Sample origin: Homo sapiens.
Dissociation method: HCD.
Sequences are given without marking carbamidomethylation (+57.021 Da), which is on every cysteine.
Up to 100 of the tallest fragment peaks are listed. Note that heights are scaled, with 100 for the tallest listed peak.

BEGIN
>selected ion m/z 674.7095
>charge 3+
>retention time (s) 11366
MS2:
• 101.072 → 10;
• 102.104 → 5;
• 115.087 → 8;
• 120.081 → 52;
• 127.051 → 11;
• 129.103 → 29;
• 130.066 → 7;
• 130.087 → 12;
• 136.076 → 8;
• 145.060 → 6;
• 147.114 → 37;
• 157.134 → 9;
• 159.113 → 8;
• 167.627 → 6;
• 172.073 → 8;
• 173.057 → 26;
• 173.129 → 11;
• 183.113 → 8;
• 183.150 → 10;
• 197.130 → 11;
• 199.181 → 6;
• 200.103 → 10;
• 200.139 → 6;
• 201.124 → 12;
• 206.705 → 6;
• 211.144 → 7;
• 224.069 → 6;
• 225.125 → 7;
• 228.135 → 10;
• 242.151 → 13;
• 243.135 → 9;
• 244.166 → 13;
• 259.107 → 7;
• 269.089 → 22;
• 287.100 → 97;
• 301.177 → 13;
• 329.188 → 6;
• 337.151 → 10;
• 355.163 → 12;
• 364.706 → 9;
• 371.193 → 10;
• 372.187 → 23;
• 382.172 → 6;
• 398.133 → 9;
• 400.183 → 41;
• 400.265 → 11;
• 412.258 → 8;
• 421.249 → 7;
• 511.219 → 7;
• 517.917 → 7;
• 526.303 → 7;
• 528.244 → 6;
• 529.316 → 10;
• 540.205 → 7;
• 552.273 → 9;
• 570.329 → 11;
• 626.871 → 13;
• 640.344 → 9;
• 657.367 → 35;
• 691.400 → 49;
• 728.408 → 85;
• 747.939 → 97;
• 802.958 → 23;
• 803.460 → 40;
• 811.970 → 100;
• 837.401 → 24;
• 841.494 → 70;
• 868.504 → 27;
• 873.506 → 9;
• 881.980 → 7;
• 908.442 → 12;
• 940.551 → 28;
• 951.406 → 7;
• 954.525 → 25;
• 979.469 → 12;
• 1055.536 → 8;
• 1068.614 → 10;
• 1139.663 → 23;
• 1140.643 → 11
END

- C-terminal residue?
  K, lysine.

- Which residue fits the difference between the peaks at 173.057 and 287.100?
  The gap comes to 114.043. The residue that fits is asparagine (N), residue mass 114.043.

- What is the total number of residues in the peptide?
  It contains 18 residues.

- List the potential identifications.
  N(+0.98)GNLQLELAQVLAQERPK, 90% or NGN(+0.98)LQLELAQVLAQERPK, 10%
The peaks do not settle the modification site.

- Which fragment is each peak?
  147.11: y1 +K, 244.17: y2 +P, 400.27: y3 +R, 529.32: y4 +E, 657.37: y5 +Q, 329.19: y5++, 728.41: y6 +A, 364.71: y6++, 841.49: y7 +L, 421.25: y7++, 940.55: y8 +V, 1068.61: y9 +Q, 1139.66: y10 +A, 570.33: y10++, 626.87: y11++ +L, 691.40: y12++ +E, 747.94: y13++ +L, 811.97: y14++ +Q, 868.50: y15++ +L, 173.06: b2 +N(+0.98)G, 287.10: b3 +N, 400.18: b4 +L, 528.24: b5 +Q, 129.10: y1-H2O, 130.09: y1-NH3, 640.34: y5-NH3, 526.30: y9-NH3++, 802.96: y14-H2O++, 803.46: y14-NH3++, 269.09: b3-H2O, 382.17: b4-H2O, 511.22: b5-NH3, 145.06: a2, 259.11: a3, 372.19: a4, 172.07: internal GN, 200.10: internal AQ, 200.14: internal NL-CO, 225.13: internal LE-H2O, 228.14: internal NL, 242.15: internal LQ, 243.14: internal LE, 371.19: internal QLE, 412.26: internal LAQV, 101.07: imm. Q

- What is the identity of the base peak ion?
  What appears at m/z 811.970 is y14++, namely the last 14 residues (QLELAQVLAQERPK), charge 2+.

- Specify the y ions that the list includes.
  y1, y2, y3, y4, y5, y6, y7, y8, y9, y10, y11, y12, y13, y14 and y15.

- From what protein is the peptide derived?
  Fatty acid synthase (FASN, P49327), residues 1191 to 1208.

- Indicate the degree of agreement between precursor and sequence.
  The expected m/z is 674.7041, making the error +8.0 ppm.